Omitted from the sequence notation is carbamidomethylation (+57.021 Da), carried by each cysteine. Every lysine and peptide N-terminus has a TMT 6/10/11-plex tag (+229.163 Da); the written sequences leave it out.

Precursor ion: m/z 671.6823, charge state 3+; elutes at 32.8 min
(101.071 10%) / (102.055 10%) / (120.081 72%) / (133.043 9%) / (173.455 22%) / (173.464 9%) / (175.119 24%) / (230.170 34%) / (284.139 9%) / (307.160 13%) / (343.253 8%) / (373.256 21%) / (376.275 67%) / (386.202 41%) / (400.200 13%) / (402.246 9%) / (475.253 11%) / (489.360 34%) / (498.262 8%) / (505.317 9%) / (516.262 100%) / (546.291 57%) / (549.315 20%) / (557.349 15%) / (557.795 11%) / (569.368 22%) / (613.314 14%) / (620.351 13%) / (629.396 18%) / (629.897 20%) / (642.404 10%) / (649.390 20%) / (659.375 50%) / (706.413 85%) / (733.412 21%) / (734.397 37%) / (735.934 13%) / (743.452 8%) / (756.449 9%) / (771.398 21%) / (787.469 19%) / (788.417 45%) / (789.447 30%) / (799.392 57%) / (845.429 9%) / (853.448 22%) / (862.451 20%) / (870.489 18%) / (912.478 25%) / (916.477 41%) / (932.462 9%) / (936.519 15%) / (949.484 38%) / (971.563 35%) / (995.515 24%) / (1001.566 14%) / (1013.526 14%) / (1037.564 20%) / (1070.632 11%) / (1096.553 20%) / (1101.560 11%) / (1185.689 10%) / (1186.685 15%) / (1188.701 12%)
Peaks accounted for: 120.081 (imm(F)), 133.043 (imm(C(cam))), 230.170 (intact tag), 376.275 (y1), 489.360 (y2), 516.262 (b3), 613.314 (b4), 649.390 (y3), 706.413 (y4), 771.398 (a5), 789.447 (y5-64), 799.392 (b5), 853.448 (y5), 912.478 (b6), 936.519 (y6-64), 995.515 (b7-18), 1013.526 (b7), 1037.564 (y7-64), 1101.560 (y7)
ID: DGNPWLTFM(+15.99)GCLK
Certainty: firm, 99%
Calculated monoisotopic mass: 2012.0265 Da; Error: -0.7 ppm; Matched intensity: 44%; Bonds covered: 10 of 12; Species: Homo sapiens

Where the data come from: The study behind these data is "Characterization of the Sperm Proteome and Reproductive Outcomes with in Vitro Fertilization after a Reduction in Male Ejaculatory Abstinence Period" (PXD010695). Sample species: Homo sapiens. The study asks why semen from a short ejaculatory abstinence gives better sperm quality and IVF outcomes. Normal men gave a semen sample after 3–7 days of abstinence and a second one after 1–3 hours, and sperm proteomes and protein lysine modifications were compared between the two abstinence periods. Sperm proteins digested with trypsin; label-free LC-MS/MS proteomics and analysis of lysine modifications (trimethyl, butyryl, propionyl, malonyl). Sample conditions: material: sperm from semen; clinical group: normal. Proteolytic enzyme: trypsin. Tandem mass spectra were obtained on Orbitrap Fusion by means of HCD fragmentation.